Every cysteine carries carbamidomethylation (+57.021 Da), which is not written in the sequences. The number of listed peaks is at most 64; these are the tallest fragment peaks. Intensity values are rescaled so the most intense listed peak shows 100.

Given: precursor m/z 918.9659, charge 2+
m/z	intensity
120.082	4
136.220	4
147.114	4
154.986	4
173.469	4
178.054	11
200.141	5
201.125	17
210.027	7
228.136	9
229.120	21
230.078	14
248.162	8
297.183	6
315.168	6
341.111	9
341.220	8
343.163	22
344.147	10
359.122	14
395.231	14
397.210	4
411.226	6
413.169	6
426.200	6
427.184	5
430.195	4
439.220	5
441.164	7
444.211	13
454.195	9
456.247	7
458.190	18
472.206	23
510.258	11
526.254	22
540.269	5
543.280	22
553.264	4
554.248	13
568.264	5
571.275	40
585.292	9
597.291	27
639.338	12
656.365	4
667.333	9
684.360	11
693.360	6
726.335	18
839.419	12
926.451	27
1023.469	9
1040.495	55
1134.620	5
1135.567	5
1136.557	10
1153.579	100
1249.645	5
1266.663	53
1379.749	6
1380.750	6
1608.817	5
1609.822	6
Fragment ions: 147.11 = y1 +K | 248.16 = y2 +T | 395.23 = y3 +F | 510.26 = y4 +D | 597.29 = y5 +S | 726.34 = y6 +E | 839.42 = y7 +L | 926.45 = y8 +S | 1040.50 = y9 +N | 1153.58 = y10 +L | 1266.66 = y11 +I | 1379.75 = y12 +L | 1608.82 = y14 +DN | 229.12 = b2 +VE | 344.15 = b3 +D | 458.19 = b4 +N | 571.28 = b5 +L | 684.36 = b6 +I | 1023.47 = y9-17 | 1135.57 = y10-18 | 1136.56 = y10-17 | 1249.65 = y11-17 | 441.16 = b4-17 | 553.26 = b5-18 | 554.25 = b5-17 | 667.33 = b6-17 | 201.13 = a2 | 430.20 = a4 | 543.28 = a5 | 656.37 = a6 | 200.14 = int(NL-28) | 228.14 = int(NL) | 230.08 = int(DN) | 315.17 = int(LNS) | 341.11 = int(EDN-18) | 341.22 = int(NLI) | 343.16 = int(DNL) | 359.12 = int(EDN) | 444.21 = int(NSLE) | 456.25 = int(DNLI) | 472.21 = int(EDNL) | 120.08 = Imm-F | 1380.75 = y12 iso1 | 1609.82 = y14 iso1
First choice: VEDNLILNSLESDFTK - firm
Mods: none
Chemical formula: C80H129N19O30
Calculated mass: 1835.9153 Da
Share of listed intensity explained: 83%
Bond coverage: 14 of 15
Neutral mass: 1835.917 Da
Order not fixed by the main ion series: V1-E2

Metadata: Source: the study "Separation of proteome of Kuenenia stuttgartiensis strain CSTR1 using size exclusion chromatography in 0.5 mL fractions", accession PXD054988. The sample was taken from Candidatus Kuenenia stuttgartensis. Sample conditions: run type: fraction series; strain: CSTR1; material: cell extract; extract: size exclusion fraction F3 (0.5 mL); fraction: F3. The sample was digested using trypsin. The fragmentation method was HCD, and the measurements were made on Orbitrap Fusion.